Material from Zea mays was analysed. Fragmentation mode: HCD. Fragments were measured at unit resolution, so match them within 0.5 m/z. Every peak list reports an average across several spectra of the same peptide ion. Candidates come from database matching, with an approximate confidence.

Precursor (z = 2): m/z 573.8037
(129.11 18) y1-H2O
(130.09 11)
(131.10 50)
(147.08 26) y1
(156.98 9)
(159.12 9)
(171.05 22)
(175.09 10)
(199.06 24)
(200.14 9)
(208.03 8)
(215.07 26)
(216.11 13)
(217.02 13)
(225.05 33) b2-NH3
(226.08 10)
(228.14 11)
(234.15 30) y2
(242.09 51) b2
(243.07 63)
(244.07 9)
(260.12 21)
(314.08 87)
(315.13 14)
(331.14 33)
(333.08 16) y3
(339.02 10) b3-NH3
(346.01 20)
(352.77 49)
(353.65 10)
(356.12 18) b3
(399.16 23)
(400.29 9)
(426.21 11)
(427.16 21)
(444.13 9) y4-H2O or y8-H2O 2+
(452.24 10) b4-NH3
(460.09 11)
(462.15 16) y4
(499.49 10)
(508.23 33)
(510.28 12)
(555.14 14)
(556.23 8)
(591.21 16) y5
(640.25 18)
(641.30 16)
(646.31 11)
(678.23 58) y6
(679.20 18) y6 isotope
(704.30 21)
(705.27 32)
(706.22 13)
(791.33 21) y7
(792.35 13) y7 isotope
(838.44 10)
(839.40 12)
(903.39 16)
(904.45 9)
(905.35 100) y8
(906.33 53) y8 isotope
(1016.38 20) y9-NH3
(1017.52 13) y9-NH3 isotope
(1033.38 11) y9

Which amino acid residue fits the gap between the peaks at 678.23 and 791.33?
The difference is 113.10, which corresponds to leucine or isoleucine (L/I), residue mass 113.08.

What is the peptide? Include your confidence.
IQNLSEEVSK - 99%

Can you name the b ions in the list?
b2 and b3.

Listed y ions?
y1, y2, y3, y4, y5, y6, y7, y8 and y9.

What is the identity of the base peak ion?
Assignment for m/z 905.35: y8, i.e. the last 8 residues (NLSEEVSK), charge 1+.